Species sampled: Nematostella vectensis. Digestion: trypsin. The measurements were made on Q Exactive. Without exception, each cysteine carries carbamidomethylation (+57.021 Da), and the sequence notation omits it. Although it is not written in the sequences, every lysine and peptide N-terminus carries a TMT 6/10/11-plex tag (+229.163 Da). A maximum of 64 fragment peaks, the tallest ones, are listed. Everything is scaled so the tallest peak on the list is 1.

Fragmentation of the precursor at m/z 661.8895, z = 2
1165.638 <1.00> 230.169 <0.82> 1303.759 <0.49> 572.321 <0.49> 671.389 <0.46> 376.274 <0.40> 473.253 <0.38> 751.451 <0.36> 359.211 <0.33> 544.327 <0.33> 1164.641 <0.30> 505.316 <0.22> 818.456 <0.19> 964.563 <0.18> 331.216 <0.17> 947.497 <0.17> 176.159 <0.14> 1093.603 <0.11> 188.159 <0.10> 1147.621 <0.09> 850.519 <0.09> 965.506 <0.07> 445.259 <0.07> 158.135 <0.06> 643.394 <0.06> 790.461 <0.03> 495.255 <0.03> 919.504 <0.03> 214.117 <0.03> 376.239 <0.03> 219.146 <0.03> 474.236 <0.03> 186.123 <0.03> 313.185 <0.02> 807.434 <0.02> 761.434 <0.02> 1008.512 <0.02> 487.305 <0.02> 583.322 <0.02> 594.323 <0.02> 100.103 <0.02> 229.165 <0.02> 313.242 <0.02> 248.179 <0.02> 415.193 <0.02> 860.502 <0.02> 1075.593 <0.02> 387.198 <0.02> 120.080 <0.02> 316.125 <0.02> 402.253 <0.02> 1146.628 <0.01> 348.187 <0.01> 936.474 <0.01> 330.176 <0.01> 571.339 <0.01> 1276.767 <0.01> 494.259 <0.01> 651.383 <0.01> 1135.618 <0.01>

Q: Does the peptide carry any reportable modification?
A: No, there is none to report.

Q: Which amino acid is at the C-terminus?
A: Lysine, i.e. K.

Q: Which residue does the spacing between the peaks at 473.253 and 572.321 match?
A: Peak-to-peak difference 99.068; matches valine (V), residue mass 99.068.

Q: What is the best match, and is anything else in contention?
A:
- ENVVFEK: 99%

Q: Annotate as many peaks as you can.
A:
120.080  Imm-F
186.123  int. NV-CO
214.117  int. NV
230.169  intact tag
313.185  int. NVV
331.216  a1
359.211  b1
376.274  y1
445.259  a2
473.253  b2
487.305  y2-H2O
505.316  y2
544.327  a3
572.321  b3
643.394  a4
671.389  b4
751.451  y4
790.461  a5
818.456  b5
850.519  y5
919.504  a6
947.497  b6
964.563  y6

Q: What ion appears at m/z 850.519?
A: m/z 850.519 = y5; the last 5 residues (VVFEK), charge 1+.

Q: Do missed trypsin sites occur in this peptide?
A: None.